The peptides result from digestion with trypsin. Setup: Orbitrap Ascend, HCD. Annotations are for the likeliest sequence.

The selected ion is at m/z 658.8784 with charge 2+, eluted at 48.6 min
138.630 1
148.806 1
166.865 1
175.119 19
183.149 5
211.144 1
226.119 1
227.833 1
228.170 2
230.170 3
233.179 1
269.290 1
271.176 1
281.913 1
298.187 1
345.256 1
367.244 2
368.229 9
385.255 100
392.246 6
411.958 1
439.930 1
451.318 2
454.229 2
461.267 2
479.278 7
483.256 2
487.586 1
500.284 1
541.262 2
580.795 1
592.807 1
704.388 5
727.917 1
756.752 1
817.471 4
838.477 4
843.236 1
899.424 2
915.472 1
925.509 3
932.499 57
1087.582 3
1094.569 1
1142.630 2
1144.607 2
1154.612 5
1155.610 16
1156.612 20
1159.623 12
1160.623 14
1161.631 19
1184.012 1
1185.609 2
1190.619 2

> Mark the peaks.
175.119 (y1), 385.255 (y3), 500.284 (y4), 838.477 (y7), 925.509 (y8), 392.246 (b1), 479.278 (b2), 704.388 (b4), 817.471 (b5), 932.499 (b6), 1142.630 (b8), 271.176 (y2-NH3), 367.244 (y3-H2O), 368.229 (y3-NH3), 483.256 (y4-NH3), 461.267 (b2-H2O), 915.472 (b6-NH3), 183.149 (internal PL-CO), 211.144 (internal PL), 226.119 (internal PQ), 454.229 (internal PQLD)

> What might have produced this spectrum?
(+304.21)-SSPQLDPLR
Confidence in the match: 0.99

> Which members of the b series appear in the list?
b1, b2, b4, b5, b6 and b8.

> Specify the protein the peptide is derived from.
Protein LSM14 homolog A (LSM14A, Q8ND56), residues 182 to 190.

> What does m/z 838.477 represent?
The signal at m/z 838.477 corresponds to y7, namely the last 7 residues (PQLDPLR), charge 1+.

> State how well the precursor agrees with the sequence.
Against the calculated m/z of 658.8783, the error is +0.1 ppm.